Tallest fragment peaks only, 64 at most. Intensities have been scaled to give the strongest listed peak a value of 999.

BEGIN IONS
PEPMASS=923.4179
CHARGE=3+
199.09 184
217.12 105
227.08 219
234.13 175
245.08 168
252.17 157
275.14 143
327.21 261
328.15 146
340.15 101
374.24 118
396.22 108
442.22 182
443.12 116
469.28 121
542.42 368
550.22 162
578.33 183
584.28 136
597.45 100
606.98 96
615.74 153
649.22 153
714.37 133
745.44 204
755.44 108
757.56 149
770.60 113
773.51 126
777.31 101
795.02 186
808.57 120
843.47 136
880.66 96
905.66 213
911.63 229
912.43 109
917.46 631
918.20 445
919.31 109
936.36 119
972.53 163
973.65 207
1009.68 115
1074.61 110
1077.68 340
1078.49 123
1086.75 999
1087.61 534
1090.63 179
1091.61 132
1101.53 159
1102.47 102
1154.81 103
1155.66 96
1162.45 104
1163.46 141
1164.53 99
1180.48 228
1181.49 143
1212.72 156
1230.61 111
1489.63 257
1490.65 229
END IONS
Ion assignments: y3 +GDK(+8) (327.21), y4 +D (442.22), y5 +K(+8) (578.33), y6 +K(+8) (714.37), y7 +E (843.47), y8 +E (972.53), y9 +E (1101.53), y10 +E (1230.61), y13 +GSD (1489.63), y13^2 (745.44), y14^2 +V (795.02), y17^2 +IED (973.65), y19^2 +PE (1086.75), y20^2 +K(+8) (1154.81), y23^3 +SED (880.66), b2 +ES (217.12), b8 (936.36), b10 +ED (1180.48), y2-H2O (252.17), y19-H2O^2 (1077.68), b2-H2O (199.09), b10-H2O (1162.45), b10-NH3 (1163.46), y9 iso1 (1102.47), b10-NH3 iso1 (1164.53), b10 iso1 (1181.49), y13 iso1 (1490.65)
ID: ESEDK(+8)PEIEDVGSDEEEEK(+8)K(+8)DGDK(+8)
Posterior probability: 99%
Lower-ranked matches: nothing close
Mods: a heavy SILAC label on K5, a heavy SILAC label on K19, a heavy SILAC label on K20 and a heavy SILAC label on K24
Explained intensity: 45%

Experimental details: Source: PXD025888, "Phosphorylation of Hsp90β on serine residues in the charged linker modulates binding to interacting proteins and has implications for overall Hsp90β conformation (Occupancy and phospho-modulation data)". This sample is of Homo sapiens origin. Instrument of acquisition: Orbitrap Fusion. Fragment tolerance: 0.5 m/z.